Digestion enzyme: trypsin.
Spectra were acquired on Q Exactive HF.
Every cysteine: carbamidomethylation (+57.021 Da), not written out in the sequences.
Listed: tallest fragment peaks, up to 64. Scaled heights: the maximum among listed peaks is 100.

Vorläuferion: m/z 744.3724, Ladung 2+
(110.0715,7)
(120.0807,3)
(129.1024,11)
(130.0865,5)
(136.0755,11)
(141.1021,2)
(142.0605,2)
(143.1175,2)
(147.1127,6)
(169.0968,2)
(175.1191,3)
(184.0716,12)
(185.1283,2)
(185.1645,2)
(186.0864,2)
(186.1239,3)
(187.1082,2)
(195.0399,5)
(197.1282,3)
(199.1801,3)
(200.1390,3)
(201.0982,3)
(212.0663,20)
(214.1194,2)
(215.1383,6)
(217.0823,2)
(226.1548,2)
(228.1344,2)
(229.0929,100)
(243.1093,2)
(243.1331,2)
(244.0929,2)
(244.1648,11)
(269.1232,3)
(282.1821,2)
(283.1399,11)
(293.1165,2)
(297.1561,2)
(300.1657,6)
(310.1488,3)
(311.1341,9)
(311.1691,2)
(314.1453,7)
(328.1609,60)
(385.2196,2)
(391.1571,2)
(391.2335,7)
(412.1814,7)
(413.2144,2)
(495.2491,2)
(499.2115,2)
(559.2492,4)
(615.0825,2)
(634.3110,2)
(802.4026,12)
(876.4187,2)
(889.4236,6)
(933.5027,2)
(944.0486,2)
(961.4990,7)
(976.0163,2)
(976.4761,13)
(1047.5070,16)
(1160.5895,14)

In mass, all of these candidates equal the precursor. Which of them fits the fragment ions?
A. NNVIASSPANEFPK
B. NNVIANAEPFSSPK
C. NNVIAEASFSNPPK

Option A: NNVIASSPANEFPK.

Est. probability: 99%
Annotation:
120.0807  immonium F
129.1024  y1-18
130.0865  y1-17
141.1021  int PA-28
147.1127  y1
169.0968  int PA
185.1283  int IA
186.0864  int AN
186.1239  int NV-28
201.0982  a2
212.0663  b2-17
214.1194  int NV
226.1548  y2-18
229.0929  b2
244.0929  int NE
244.1648  y2
283.1399  int PAN
300.1657  a3
310.1488  b3-18
311.1341  b3-17
328.1609  b3
391.1571  int NEF
391.2335  y3
412.1814  int PANE
495.2491  b5-17
559.2492  int PANEF
634.3110  y5
802.4026  y7
976.4761  y9
1047.5070  y10
1160.5895  y11